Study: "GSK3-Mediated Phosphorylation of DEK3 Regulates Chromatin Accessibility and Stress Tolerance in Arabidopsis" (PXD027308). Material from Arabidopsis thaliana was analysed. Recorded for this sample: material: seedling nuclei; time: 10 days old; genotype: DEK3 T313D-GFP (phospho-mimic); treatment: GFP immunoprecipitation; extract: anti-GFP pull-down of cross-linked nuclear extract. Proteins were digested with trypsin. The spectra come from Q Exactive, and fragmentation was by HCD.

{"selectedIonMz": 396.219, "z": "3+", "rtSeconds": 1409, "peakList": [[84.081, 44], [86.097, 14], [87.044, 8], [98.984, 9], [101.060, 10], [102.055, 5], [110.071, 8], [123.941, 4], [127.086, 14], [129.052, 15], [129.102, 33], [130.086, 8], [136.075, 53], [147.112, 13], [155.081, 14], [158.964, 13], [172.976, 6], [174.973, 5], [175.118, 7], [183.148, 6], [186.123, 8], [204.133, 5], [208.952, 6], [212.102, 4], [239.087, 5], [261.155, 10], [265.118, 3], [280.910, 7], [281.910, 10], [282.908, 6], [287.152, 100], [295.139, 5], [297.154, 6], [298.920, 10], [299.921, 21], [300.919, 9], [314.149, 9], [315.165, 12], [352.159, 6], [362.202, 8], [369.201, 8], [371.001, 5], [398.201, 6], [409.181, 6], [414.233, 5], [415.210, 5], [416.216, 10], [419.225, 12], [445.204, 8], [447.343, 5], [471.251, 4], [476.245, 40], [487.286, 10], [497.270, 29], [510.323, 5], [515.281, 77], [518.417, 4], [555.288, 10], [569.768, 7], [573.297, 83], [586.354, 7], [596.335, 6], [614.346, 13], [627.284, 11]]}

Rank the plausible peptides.
1) KGETVVPGGTGGK: 0.99

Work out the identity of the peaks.
147.112 y1, 204.133 y2, 261.155 y3, 362.202 y4, 419.225 y5, 476.245 y6, 573.297 y7, 287.152 y7^2, 186.123 b2, 315.165 b3, 416.216 b4, 515.281 b5, 614.346 b6, 129.102 y1-H2O, 130.086 y1-NH3, 555.288 y7-H2O, 297.154 b3-H2O, 398.201 b4-H2O, 497.270 b5-H2O, 596.335 b6-H2O, 487.286 a5, 586.354 a6, 127.086 int PG-CO, 155.081 int PG, 212.102 int PGG, 84.081 imm(K-NH3), 102.055 imm(E)

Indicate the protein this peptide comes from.
Em-like protein GEA6 (EM6, Q02973), residues 16 to 28.